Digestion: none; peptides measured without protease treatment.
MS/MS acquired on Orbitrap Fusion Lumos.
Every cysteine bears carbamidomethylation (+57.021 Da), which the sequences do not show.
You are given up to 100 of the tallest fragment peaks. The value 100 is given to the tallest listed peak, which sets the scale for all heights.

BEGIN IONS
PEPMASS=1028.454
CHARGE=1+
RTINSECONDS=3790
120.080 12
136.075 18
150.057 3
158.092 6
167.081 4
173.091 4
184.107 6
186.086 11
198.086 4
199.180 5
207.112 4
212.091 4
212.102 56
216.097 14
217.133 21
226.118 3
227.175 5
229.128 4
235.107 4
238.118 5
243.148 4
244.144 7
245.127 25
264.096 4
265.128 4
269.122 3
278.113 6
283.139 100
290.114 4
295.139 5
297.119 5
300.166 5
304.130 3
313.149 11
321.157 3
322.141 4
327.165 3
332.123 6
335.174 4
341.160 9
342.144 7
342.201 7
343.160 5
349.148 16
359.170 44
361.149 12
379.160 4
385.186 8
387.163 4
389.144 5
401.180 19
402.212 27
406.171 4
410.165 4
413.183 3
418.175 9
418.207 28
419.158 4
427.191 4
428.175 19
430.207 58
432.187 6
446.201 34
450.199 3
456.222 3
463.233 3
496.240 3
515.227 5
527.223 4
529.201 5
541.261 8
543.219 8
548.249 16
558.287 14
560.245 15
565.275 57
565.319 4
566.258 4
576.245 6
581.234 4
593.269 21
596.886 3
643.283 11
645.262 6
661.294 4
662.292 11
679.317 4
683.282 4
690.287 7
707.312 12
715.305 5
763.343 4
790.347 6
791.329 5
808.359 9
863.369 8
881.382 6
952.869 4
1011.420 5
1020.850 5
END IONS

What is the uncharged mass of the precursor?
With 1.00728 as the proton mass, (m/z − 1.00728) × 1 = 1027.447 Da.

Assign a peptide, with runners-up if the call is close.
FPNAYNTAM
Certainty: very strong
Could also be: none found

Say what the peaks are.
120.080 (immonium F), 136.075 (immonium Y), 150.057 (y1), 217.133 (a2), 245.127 (b2), 283.139 (internal PNA), 304.130 (y3-H2O), 322.141 (y3), 349.148 (internal NAY), 359.170 (b3), 361.149 (internal YNT-H2O), 379.160 (internal YNT), 402.212 (a4), 413.183 (b4-NH3), 418.175 (y4-H2O), 419.158 (y4-NH3), 430.207 (b4), 446.201 (internal PNAY), 450.199 (internal AYNT), 560.245 (internal PNAYN), 565.275 (a5), 576.245 (b5-NH3), 581.234 (y5-H2O), 593.269 (b5), 661.294 (internal PNAYNT), 679.317 (a6), 690.287 (b6-NH3), 707.312 (b6), 790.347 (b7-H2O), 791.329 (b7-NH3), 808.359 (b7), 863.369 (y8-H2O), 881.382 (y8), 1011.420 (parent-NH3)

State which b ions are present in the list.
b2, b3, b4, b5, b6 and b7.